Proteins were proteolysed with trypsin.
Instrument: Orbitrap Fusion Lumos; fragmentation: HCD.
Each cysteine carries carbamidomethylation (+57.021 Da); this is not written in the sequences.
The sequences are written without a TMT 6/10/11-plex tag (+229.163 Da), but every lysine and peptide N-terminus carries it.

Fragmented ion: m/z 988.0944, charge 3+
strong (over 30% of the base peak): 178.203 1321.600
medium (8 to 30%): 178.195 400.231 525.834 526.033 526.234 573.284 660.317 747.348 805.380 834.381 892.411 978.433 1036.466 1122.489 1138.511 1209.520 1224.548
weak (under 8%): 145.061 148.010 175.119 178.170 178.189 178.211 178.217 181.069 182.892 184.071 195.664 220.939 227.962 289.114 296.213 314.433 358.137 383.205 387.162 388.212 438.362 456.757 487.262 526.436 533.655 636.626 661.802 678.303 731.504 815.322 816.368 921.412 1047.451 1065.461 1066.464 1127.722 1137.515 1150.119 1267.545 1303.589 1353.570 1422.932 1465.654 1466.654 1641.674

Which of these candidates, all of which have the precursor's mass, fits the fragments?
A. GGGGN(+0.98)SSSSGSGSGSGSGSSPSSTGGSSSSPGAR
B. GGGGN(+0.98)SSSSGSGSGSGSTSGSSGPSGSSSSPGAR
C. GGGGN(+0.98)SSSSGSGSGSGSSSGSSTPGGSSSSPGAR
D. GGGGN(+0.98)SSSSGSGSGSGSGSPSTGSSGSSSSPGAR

D, that is, GGGGN(+0.98)SSSSGSGSGSGSGSPSTGSSGSSSSPGAR.

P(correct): 95%
Peak assignments:
- y15+, 1321.600
- b5+, 573.284
- y4+, 400.231
- y12+, 1036.466
- b8+, 834.381
- b7+, 747.348
- y10+, 892.411
- b10+, 978.433
- b13+, 1209.520
- b12+, 1122.489
- y14+, 1224.548
- y9+, 805.380
- b6+, 660.317
- y13+ isotope, 1138.511
- b9+, 921.412
- y15-H2O+, 1303.589
- y13+, 1137.515
- b11+ isotope, 1066.464
- b15+, 1353.570
- b11+, 1065.461
- b8-H2O+, 816.368
- b19+, 1641.674
- y17+ isotope, 1466.654
- y5+, 487.262
- int(SGSG), 289.114
- y17+, 1465.654
- int(SG), 145.061
- b11-H2O+, 1047.451
- y1+, 175.119
- y4-NH3+, 383.205